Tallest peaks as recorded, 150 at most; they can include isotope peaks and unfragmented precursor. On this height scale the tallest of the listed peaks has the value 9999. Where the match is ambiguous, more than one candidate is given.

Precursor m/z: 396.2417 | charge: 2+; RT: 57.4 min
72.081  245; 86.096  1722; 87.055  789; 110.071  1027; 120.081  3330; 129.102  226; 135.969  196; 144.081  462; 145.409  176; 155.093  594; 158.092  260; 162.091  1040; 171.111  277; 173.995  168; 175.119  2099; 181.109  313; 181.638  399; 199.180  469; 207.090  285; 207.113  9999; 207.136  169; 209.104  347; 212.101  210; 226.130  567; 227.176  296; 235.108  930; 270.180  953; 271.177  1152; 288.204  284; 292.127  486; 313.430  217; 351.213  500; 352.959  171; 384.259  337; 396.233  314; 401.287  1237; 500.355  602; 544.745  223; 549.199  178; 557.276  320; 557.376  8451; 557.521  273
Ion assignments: 175.119 [y1] | 288.204 [y2] | 401.287 [y3] | 500.355 [y4] | 557.376 [y5] | 235.108 [b2] | 292.127 [b3] | 158.092 [y1-NH3] | 271.177 [y2-NH3] | 384.259 [y3-NH3] | 207.113 [a2] | 199.180 [internal II-CO] | 227.176 [internal II] | 270.180 [internal GVI] | 72.081 [Imm-V] | 86.096 [Imm-L/I] | 120.081 [Imm-F]
Likeliest peptide: SFGVIIR 0.98
Mods: none
Error: -1.6 ppm
Matched intensity: 78%
Bonds covered: 5 of 6
Protein: Putative transcription elongation factor SPT5 homolog 1 (At4g08350, Q9STN3)
Location: 552-558
Organism: Arabidopsis thaliana
Observed mass: 790.469 Da
Termini: one end was not made by the enzyme
Residues the ladder does not order: S1-F2

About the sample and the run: Species of origin: Arabidopsis thaliana. Sample conditions: genotype: DCS2 overexpression (YFP tag); treatment: immunoprecipitation bait DCS2 (YFP tag). Digestion was done with trypsin. Which instrument and fragmentation? Orbitrap Fusion and HCD.